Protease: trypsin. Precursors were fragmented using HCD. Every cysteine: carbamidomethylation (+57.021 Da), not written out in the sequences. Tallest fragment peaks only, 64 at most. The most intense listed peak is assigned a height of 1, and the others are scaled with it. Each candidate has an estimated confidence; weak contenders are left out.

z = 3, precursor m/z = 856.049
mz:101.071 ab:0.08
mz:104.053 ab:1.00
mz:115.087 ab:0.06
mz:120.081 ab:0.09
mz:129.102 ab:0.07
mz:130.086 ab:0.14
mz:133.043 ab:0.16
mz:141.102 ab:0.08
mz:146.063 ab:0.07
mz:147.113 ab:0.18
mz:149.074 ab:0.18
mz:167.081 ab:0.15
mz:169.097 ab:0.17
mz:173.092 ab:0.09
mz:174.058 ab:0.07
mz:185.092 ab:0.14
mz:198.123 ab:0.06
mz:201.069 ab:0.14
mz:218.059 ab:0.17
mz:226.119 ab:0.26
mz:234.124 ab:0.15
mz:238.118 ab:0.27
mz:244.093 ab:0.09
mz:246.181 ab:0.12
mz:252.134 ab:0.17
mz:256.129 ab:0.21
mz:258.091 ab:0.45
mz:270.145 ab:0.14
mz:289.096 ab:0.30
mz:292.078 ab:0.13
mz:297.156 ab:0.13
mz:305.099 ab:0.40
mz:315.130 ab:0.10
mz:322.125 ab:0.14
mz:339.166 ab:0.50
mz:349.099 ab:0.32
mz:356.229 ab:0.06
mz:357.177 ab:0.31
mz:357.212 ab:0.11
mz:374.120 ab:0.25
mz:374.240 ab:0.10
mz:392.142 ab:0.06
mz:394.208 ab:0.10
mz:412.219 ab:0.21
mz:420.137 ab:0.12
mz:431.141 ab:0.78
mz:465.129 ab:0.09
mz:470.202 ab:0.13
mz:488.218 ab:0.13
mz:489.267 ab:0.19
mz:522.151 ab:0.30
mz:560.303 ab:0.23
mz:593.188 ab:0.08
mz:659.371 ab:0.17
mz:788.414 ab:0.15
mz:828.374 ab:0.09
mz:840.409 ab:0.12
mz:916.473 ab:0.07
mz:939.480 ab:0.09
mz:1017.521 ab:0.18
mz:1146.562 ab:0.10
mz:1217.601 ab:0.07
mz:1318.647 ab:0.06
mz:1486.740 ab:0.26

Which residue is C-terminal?
Lysine (K).

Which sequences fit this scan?
1. (ac)-MMCGAPSATMPATAETQEVADQVK, 0.99

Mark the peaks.
y1 (147.113); y2 (246.181); y3 (374.240); y4 (489.267); y5 (560.303); y6 (659.371); y7 (788.414); y8 (916.473); y9 (1017.521); y10 (1146.562); y11 (1217.601); y12 (1318.647); y14 (1486.740); b1 (174.058); b2 (305.099); b3 (465.129); b4 (522.151); b5 (593.188); y1-H2O (129.102); y1-NH3 (130.086); y3-H2O (356.229); y3-NH3 (357.212); a1 (146.063); internal-GAP (226.119); internal-APS-H2O (238.118); internal-PAT-H2O (252.134); internal-APS (256.129); internal-PAT (270.145); internal-CGA (289.096); internal-ADQ (315.130); internal-QEV-H2O (339.166); internal-MCG (349.099); internal-QEV (357.177); internal-MCGA (420.137); internal-PSATM (488.218); Imm-Q (101.071); Imm-M (104.053); Imm-C(cam) (133.043)

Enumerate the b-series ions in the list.
b1, b2, b3, b4 and b5.

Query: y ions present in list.
y1, y2, y3, y4, y5, y6, y7, y8, y9, y10, y11, y12 and y14.

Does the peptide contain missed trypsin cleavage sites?
Zero missed sites.